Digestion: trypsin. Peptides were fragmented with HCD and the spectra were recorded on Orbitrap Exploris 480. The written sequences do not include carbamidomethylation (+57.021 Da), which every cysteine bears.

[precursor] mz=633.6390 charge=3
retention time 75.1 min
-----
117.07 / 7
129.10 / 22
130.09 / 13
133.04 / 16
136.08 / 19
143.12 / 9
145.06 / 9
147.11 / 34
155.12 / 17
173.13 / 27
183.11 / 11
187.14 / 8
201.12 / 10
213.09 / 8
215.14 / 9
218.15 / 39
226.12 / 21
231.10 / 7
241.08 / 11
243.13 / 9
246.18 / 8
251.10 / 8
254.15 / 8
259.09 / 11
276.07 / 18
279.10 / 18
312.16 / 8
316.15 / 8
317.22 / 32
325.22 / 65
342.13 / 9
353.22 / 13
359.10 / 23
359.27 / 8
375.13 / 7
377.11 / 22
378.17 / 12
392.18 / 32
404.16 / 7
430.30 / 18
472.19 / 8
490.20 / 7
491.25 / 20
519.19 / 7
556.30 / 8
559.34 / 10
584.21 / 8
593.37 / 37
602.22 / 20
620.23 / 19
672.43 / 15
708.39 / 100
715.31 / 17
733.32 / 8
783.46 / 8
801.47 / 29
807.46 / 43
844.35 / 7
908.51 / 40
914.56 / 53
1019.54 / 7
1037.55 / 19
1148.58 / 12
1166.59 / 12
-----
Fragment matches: 147.11 [y(1)]; 218.15 [y(2)]; 317.22 [y(3)]; 430.30 [y(4)]; 593.37 [y(5)]; 708.39 [y(6)]; 807.46 [y(7)]; 908.51 [y(8)]; 1037.55 [y(9)]; 1166.59 [y(10)]; 145.06 [b(2)]; 404.16 [b(4)]; 519.19 [b(5)]; 620.23 [b(6)]; 733.32 [b(7)]; 129.10 [y(1)-H2O]; 130.09 [y(1)-NH3]; 201.12 [y(2)-NH3]; 1019.54 [y(9)-H2O]; 1148.58 [y(10)-H2O]; 226.12 [b(3)-H2O]; 602.22 [b(6)-H2O]; 715.31 [b(7)-H2O]; 844.35 [b(8)-H2O]; 117.07 [a(2)]; 187.14 [int(TI-CO)]; 213.09 [int(ET-H2O)]; 215.14 [int(TI)]; 231.10 [int(ET)]; 241.08 [int(EE-H2O)]; 243.13 [int(IE)]; 251.10 [int(DY-CO)]; 259.09 [int(EE)]; 276.07 [int(CD)]; 279.10 [int(DY)]; 316.15 [int(TVD)]; 359.10 [int(CDT-H2O)]; 375.13 [int(VCD)]; 377.11 [int(CDT)]; 378.17 [int(VDY)]; 392.18 [int(DYL)]; 490.20 [int(CDTI)]; 491.25 [int(VDYL)]; 133.04 [immonium C(cam)]; 136.08 [immonium Y]
Leading candidate: GSVCDTIEETVDYLVAK (0.99)
PTMs: only the fixed ones; Chemical formula: C81H131N19O31S; Calculated mass: 1897.8979 Da; Mass error: -1.4 ppm; Bond coverage: 14 of 16; Precursor neutral mass: 1897.895 Da; Specificity: one end was not made by the enzyme